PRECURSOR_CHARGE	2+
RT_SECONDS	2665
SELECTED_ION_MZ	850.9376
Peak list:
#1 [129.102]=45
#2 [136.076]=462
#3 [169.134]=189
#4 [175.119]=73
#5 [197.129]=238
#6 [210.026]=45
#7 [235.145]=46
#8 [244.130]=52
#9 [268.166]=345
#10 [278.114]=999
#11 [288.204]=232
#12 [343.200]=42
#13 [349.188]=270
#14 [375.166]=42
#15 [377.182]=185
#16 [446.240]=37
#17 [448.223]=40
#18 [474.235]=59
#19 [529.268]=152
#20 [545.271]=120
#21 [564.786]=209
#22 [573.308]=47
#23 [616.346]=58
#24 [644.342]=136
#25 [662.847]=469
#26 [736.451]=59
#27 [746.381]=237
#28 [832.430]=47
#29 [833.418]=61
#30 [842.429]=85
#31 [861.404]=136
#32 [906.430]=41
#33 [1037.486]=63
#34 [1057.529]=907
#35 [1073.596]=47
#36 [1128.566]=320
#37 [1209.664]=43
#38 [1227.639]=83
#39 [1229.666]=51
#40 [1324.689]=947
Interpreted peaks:
278.114,b3
1324.689,y12
1057.529,y9
662.847,y12++
136.076,imm Y
268.166,int. PVA
1128.566,y10
349.188,a4
197.129,int. VP
746.381,y6
288.204,y2
564.786,y10++
169.134,int. VP-CO
377.182,b4
529.268,y9++
644.342,b7
861.404,y7
842.429,precursor-NH3++
1227.639,y11
175.119,y1
474.235,b5
616.346,a7
573.308,b6
446.240,a5
Match: GGYVPVAPVDSQQDIR
Assignment confidence: very high, 99%
Molecular formula: C74H117N21O25
Theoretical neutral mass: 1699.8529 Da
Cleavages seen: 9 of 15
Source protein: Glutamine synthetase (glnA, A0ABT6TCY0)
Measured neutral mass: 1699.861 Da
Residues whose order the peaks leave open: G1-Y3, P8-V9, S11-D14

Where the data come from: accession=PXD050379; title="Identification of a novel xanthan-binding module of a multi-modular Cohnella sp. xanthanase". Origin (species): Cohnella sp. Conditions of this sample: strain: 56 VKM B-36720; genome: JAZDQE000000000; material: culture supernatant (secretome); extract: in-gel tryptic digest. Digestion of the proteins employed trypsin. For these measurements the instrument was Q Exactive HF and fragmentation was done by HCD.